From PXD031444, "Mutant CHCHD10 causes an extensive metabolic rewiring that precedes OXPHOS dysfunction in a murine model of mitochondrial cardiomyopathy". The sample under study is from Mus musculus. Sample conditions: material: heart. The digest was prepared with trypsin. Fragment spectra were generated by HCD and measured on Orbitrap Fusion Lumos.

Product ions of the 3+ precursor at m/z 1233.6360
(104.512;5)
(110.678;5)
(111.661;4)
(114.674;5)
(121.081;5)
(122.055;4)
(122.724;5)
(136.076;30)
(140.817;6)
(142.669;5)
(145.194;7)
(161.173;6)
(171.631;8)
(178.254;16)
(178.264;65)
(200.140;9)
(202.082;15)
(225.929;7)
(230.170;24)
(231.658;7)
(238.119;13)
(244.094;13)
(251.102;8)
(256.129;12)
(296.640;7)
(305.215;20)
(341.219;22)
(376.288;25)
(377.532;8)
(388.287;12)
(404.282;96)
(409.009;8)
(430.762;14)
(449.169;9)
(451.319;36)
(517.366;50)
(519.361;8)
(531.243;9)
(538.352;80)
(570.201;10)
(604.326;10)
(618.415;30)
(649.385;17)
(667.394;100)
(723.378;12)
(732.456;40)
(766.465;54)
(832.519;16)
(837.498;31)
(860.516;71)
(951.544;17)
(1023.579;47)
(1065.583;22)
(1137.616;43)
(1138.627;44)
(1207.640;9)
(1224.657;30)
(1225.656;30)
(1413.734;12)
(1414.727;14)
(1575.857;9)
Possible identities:
- (tmtpro)-VITNQYNSPTGLYSSENISNFNNAVESK(tmtpro): 0.99
Modified residues: a TMTpro tag on the N-terminus and a TMTpro tag on K28
Calculated monoisotopic mass: 3697.8721 Da
Mass error: +3.8 ppm
Intensity explained: 75%
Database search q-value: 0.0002
Protein match: PDZ and LIM domain protein 1 (Pdlim1, O70400)
Location: 137-164
Order not fixed by the main ion series: P9-I18, S19-F21
Ion assignments:
136.076 → imm(Y)
202.082 → internal NS
238.119 → internal PTG-H2O
244.094 → internal EN
251.102 → internal YS
256.129 → internal PTG
305.215 → whole tag
376.288 → a1
404.282 → b1
451.319 → y1
517.366 → b2
538.352 → y2
618.415 → b3
649.385 → y3-H2O
667.394 → y3
732.456 → b4
766.465 → y4
832.519 → a5
837.498 → y5
860.516 → b5
951.544 → y6
1023.579 → b6
1065.583 → y7
1137.616 → b7
1138.627 → b7 M+1
1224.657 → b8
1225.656 → b8 M+1
1413.734 → y10
1414.727 → y10 M+1